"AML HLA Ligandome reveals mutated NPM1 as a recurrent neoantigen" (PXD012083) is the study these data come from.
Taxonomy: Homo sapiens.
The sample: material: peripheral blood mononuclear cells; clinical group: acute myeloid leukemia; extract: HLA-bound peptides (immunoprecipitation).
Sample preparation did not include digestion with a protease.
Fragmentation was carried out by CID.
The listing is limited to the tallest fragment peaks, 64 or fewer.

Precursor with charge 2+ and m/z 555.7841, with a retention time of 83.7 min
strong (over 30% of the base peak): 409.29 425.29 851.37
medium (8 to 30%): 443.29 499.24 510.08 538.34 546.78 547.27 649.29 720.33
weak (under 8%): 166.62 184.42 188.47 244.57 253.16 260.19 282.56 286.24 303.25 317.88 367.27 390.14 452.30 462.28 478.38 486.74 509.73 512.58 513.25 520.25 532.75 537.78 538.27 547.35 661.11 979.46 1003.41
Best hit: SRFEEAMKL
How sure: 0.99
Other possibilities: none in contention
Mods: none; Chemical formula: C48H79N13O15S; Precursor mass error: -0.3 ppm; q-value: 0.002; Protein's organism: Homo sapiens; Observed mass: 1109.554 Da; Residues whose order the peaks leave open: S1-E4
Interpreted peaks: {"y2+": 260.19, "y4+": 462.28, "b4+": 520.25, "b5+": 649.29, "b6+": 720.33, "b7+": 851.37, "b8+": 979.46, "prec-H2O++": 546.78, "prec-NH3++": 547.27}